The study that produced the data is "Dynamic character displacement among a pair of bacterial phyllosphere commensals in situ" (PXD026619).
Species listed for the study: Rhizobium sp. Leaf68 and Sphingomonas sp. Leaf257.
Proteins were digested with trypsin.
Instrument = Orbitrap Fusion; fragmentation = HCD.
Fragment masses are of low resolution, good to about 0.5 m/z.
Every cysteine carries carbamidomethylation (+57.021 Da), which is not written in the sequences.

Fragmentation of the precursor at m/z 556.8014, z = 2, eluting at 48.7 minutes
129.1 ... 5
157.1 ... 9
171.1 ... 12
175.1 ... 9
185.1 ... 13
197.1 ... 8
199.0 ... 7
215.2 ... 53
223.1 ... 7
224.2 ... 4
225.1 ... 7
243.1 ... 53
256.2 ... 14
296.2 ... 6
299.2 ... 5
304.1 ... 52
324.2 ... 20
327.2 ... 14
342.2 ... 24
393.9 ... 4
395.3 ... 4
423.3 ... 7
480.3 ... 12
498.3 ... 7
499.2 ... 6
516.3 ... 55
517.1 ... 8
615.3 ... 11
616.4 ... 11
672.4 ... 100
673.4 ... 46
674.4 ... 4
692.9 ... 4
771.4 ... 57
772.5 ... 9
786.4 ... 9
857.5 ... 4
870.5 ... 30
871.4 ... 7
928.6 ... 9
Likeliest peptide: EIVVGVPDER [0.99]
Mods: none
Chemical formula: C48H81N13O17
Calculated monoisotopic mass: 1111.5873 Da
Mass error: +0.8 ppm
Explained intensity: 78%
Bonds covered: 7 of 9
Neutral mass: 1111.588 Da
Peak labels: 157.1 -> y_1-H2O+; 175.1 -> y_1+; 215.2 -> a_2+; 225.1 -> b_2-H2O+; 243.1 -> b_2+; 304.1 -> y_2+; 324.2 -> b_3-H2O+; 342.2 -> b_3+; 423.3 -> b_4-H2O+; 480.3 -> b_5-H2O+; 516.3 -> y_4+; 517.1 -> y_4+ isotope; 615.3 -> y_5+; 672.4 -> y_6+; 673.4 -> y_6+ isotope; 771.4 -> y_7+; 772.5 -> y_7+ isotope; 870.5 -> y_8+; 871.4 -> y_8+ isotope